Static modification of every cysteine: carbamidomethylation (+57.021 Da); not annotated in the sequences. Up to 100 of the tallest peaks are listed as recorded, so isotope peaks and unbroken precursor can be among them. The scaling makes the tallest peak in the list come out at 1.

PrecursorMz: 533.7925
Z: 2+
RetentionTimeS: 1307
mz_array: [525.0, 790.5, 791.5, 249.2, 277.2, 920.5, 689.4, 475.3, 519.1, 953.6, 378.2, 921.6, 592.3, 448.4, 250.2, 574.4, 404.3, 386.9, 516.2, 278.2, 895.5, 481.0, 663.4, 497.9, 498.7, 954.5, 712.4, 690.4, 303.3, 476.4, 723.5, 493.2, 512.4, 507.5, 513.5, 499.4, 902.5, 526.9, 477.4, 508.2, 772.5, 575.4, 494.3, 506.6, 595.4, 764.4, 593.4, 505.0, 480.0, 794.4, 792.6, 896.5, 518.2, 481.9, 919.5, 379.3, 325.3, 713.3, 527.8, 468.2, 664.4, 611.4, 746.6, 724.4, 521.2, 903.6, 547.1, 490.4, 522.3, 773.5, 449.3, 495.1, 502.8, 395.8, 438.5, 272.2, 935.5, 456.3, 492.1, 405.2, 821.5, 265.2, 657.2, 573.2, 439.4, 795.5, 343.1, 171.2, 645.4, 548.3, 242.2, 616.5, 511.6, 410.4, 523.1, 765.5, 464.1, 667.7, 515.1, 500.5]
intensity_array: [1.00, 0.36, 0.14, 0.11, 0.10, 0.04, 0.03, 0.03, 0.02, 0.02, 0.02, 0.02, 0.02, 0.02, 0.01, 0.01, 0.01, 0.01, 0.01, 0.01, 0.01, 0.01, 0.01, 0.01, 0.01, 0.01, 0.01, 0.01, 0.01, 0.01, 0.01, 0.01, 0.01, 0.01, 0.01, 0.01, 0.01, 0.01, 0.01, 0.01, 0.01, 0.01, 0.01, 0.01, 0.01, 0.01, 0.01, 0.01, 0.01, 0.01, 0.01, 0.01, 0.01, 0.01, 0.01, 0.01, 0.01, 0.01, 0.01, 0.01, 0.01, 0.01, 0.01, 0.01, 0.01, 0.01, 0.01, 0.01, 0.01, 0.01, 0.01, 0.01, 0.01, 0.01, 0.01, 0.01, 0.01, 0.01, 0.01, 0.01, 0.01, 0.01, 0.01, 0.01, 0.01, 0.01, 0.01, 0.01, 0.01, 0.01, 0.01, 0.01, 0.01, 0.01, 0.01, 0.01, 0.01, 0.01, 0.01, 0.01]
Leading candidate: IYTDVATGVK
Posterior probability: 99%
Modifications: none; Elemental formula: C48H79N11O16; Calculated monoisotopic mass: 1065.5706 Da; Share of listed intensity explained: 77%; Backbone bonds with an ion: 3 of 9; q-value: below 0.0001; Order taken from the database: I1-Y2, D4-V9
Interpreted peaks: y7 (689.4) | y8 (790.5) | b2 (277.2) | b9 (920.5) | a2 (249.2) | precursor-H2O^2 (525.0) | y7 isotope (690.4) | y8 isotope (791.5) | b9 isotope (921.6)

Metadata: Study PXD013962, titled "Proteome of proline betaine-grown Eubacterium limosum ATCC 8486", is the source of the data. The origin of the sample is Eubacterium limosum. Sample conditions: strain: ATCC 8486; material: cells; medium: defined medium with 50 mM proline betaine; treatment: growth substrate proline betaine. The digesting enzyme was trypsin. Instrument of acquisition: Orbitrap Fusion. Expect fragment mass errors of up to 0.5 m/z.